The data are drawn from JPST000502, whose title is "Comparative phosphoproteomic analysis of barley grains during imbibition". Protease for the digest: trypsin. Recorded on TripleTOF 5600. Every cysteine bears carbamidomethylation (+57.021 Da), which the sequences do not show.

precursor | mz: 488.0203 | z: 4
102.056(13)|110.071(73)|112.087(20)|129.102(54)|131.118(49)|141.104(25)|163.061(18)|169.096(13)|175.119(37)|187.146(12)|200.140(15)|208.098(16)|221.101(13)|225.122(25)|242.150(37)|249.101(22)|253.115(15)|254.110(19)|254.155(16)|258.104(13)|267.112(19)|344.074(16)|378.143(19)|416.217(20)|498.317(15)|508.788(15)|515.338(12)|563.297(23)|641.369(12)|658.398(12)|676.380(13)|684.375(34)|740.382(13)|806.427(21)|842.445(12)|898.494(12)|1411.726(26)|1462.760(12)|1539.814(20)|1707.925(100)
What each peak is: 175.119 = y1 +R; 515.338 = y4 +ALR; 508.788 = y9^2+; 1411.726 = y12 +EEH; 1539.814 = y13 +K; 1707.925 = y15 +PA; 242.150 = b2 +IQ; 498.317 = y4-NH3; 684.375 = y6-NH3; 898.494 = y8-NH3; 225.122 = b2-NH3; 141.104 = int(PA-CO); 169.096 = int(PA); 200.140 = int(AK); 102.056 = immonium E; 110.071 = immonium H; 112.087 = immonium R-NH3
Peptide matches:
1) IQPAKEEHTTLGEALRR | highly likely
PTMs: none
Chemical formula: C83H141N27O27
Monoisotopic mass: 1948.0490 Da
Backbone bonds with an ion: 6 of 16
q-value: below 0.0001